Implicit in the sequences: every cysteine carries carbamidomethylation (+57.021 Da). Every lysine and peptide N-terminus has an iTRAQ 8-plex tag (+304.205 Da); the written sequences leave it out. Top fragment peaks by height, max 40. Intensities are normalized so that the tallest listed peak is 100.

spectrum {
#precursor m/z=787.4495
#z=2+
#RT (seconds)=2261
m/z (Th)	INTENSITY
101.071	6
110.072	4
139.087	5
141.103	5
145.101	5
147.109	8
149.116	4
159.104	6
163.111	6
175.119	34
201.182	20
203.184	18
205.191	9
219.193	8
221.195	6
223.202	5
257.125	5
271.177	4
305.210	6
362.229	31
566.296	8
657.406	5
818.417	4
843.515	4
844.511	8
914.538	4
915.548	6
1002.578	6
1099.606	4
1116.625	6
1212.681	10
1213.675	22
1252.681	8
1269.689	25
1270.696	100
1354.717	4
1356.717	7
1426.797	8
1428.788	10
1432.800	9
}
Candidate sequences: {"GPNSASVQQLIR": "99%"}
Modifications: only the fixed ones
Molecular formula: C60[13C]7H116N21[15N]O21
Calculated monoisotopic mass: 1572.8891 Da
Error: -2.9 ppm
Matched intensity: 28%
Bonds covered: 6 of 11
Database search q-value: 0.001
Order not shown by the fragments: P2-S4, Q8-I11
Marked peaks: imm Q (101.071); y1 (175.119); y2-NH3 (271.177); b1 (362.229); y5 (657.406); b6 (818.417); y7 (843.515); y8 (914.538); y11 (1212.681); b10-NH3 (1269.689)

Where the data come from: The sample was taken from Capra hircus. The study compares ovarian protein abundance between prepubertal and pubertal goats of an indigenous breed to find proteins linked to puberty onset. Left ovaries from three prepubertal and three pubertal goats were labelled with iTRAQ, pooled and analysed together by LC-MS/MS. Experimental condition: strain: Anhui white goat; material: ovary; itraq mix: prepubertal and pubertal ovaries. Cleavage enzyme: trypsin. What were the spectra measured on? Q Exactive HF.